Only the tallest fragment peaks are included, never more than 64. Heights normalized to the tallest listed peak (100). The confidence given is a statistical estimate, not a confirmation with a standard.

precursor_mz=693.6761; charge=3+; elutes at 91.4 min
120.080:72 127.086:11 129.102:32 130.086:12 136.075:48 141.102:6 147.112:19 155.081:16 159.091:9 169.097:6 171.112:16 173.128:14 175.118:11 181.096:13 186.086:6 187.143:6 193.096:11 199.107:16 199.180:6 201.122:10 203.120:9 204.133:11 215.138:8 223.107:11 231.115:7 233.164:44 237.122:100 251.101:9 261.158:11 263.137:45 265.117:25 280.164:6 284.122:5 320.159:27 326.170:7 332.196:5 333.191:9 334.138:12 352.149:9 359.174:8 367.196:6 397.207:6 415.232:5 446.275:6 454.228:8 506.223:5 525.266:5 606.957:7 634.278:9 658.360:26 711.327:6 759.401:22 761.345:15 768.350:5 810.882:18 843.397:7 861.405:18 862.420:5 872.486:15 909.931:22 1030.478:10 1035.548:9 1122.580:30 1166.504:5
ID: FLPTVGGQLETAGQGFSYGK, carrying a sodium ion in place of a proton (+21.982 Da) at an undetermined site (0.90)
Source protein: Myozenin-1 (Myoz1, Q9JK37)
Protein positions: 90-109
Organism: Mus musculus
Precursor neutral mass: 2078.006 Da
Peak labels:
120.080 72 imm. F
127.086 11 ?
129.102 32 y1-H2O
130.086 12 y1-NH3
136.075 48 imm. Y
141.102 6 ?
147.112 19 y1
155.081 16 ?
159.091 9 ?
169.097 6 ?
171.112 16 ?
173.128 14 ?
175.118 11 ?
181.096 13 ?
186.086 6 ?
187.143 6 ?
193.096 11 ?
199.107 16 ?
199.180 6 ?
201.122 10 ?
203.120 9 ?
204.133 11 y2
215.138 8 ?
223.107 11 ?
231.115 7 ?
233.164 44 a2
237.122 100 ?
251.101 9 ?
261.158 11 b2
263.137 45 ?
265.117 25 ?
280.164 6 ?
284.122 5 ?
320.159 27 ?
326.170 7 ?
332.196 5 ?
333.191 9 ?
334.138 12 ?
352.149 9 ?
359.174 8 ?
367.196 6 y3
397.207 6 ?
415.232 5 ?
446.275 6 ?
454.228 8 y4
506.223 5 ?
525.266 5 ?
606.957 7 y18+++
634.278 9 ?
658.360 26 ?
711.327 6 ?
759.401 22 ?
761.345 15 y15++
768.350 5 ?
810.882 18 y16++
843.397 7 y8
861.405 18 y17++
862.420 5 ?
872.486 15 ?
909.931 22 y18++
1030.478 10 ?
1035.548 9 ?
1122.580 30 ?
1166.504 5 y11

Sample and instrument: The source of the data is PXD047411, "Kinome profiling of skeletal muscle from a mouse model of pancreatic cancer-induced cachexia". The material is from Mus musculus. For digestion, trypsin was used. Acquisition: HCD on Q Exactive HF.